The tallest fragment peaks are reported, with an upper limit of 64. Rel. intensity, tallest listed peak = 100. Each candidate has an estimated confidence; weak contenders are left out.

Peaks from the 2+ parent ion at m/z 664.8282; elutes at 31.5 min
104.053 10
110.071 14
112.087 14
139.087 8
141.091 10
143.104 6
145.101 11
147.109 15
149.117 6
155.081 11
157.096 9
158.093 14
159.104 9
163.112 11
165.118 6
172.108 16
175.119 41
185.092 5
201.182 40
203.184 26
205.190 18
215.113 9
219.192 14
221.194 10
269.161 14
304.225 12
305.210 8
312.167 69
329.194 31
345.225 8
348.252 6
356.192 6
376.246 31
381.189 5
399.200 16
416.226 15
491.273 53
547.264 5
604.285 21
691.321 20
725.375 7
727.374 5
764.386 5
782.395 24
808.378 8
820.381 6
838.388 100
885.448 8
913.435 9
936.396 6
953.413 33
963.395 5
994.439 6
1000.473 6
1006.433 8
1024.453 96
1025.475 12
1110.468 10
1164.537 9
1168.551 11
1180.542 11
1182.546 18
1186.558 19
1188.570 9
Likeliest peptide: (+304.21)-ADFSGMSPGR [firm, 99%]
Mods: an iTRAQ 8-plex tag on the N-terminus
Formula: C49[13C]7H89N16[15N]O18S
Monoisotopic mass: 1327.6497 Da
Mass error: -5.9 ppm
Backbone bonds with an ion: 8 of 9
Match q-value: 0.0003
Order not shown by the fragments: P8-G9
Labelled peaks: 838.388 y8; 312.167 y3-NH3; 491.273 b2; 175.119 y1; 953.413 y9; 376.246 b1; 329.194 y3; 782.395 b5; 604.285 y6; 691.321 y7; 399.200 y4-NH3; 416.226 y4; 112.087 immonium R-NH3; 158.093 y1-NH3; 155.081 internal PG; 104.053 immonium M; 215.113 y2-NH3; 913.435 b6; 157.096 internal SP-CO; 885.448 a6; 305.210 intact tag; 725.375 b4; 1000.473 b7; 820.381 y8-H2O; 348.252 a1; 936.396 y9-NH3; 185.092 internal SP; 547.264 y5; 764.386 b5-H2O

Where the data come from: In terms of species, the sample is from Capra hircus. Conditions of this sample: strain: Anhui white goat; material: ovary; itraq mix: prepubertal and pubertal ovaries. Protease for the digest: trypsin. Instrument for these spectra: Q Exactive HF.